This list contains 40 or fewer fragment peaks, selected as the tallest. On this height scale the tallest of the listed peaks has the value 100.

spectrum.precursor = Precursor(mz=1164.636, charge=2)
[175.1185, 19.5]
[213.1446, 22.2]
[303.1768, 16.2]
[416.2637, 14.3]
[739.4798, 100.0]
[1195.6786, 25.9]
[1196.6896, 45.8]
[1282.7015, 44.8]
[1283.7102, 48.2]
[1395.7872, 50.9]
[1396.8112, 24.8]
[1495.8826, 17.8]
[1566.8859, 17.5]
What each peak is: y1 175.12, y2 303.18, y3 416.26, y6 739.48, y11 1195.68, y12 1282.70, y13 1395.79, y12 M+1 1283.71
Ranked matches:
* VTATGTTMAVLSGGNIDPLLLQR (90%)
Mods: none; Chemical formula: C100H174N28O33S

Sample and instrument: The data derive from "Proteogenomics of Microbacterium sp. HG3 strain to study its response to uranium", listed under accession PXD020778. The origin of the sample is Microbacterium sp. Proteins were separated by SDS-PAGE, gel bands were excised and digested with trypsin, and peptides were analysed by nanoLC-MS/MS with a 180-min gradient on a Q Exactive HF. Conditions of this sample: strain: HG3. Proteins were cut into peptides with trypsin. Acquisition was done on Q Exactive HF.